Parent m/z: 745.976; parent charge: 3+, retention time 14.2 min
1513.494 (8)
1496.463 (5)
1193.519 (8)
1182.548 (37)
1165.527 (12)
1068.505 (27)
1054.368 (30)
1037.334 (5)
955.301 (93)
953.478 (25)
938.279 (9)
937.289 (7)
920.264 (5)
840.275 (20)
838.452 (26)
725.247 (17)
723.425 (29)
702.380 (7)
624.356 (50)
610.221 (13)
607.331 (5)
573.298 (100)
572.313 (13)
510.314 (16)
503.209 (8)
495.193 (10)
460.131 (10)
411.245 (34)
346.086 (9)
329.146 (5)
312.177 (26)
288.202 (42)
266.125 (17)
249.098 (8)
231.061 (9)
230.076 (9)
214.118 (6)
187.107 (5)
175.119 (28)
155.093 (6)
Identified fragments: y1 +R at 175.119 | y2 +H at 312.177 | y3 +V at 411.245 | y4 +V at 510.314 | y5 +N at 624.356 | y6 +V at 723.425 | y7 +D at 838.452 | y8 +D at 953.478 | y9 +D at 1068.505 | y10 +N at 1182.548 | b2 +HQ at 266.125 | b4 +ND at 495.193 | b5 +D at 610.221 | b6 +D at 725.247 | b7 +D at 840.275 | b8 +D at 955.301 | b9 +V at 1054.368 | b13 at 1513.494 | y5-NH3 at 607.331 | y10-NH3 at 1165.527 | b2-NH3 at 249.098 | b8-H2O at 937.289 | b8-NH3 at 938.279 | b9-NH3 at 1037.334 | b13-NH3 at 1496.463 | internal VN at 214.118 | internal ND at 230.076 | internal DD at 231.061 | internal DVN at 329.146 | internal DDD at 346.086 | internal NDDD at 460.131
Proposed peptide: HQNDDDDDVNDDDVNVVHR
Probability: 0.99
Alternatives: none in contention
Modified residues: none
Calculated monoisotopic mass: 2234.9061 Da
Bonds covered: 16 of 18
Taxon: Drosophila melanogaster
Measured neutral mass: 2234.906 Da
Stretches of unproven order: H1-Q2, N3-D4

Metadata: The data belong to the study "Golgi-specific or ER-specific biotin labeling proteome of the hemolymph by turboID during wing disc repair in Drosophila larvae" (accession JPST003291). Sample organism: Drosophila melanogaster. Conditions of this sample: material: larval hemolymph; genotype: fat body Mgat2-V5-TurboID (Golgi-targeted); treatment: wing disc ablation. The enzyme used for digestion was trypsin. The instrument in this experiment was Q Exactive; ions were fragmented by HCD.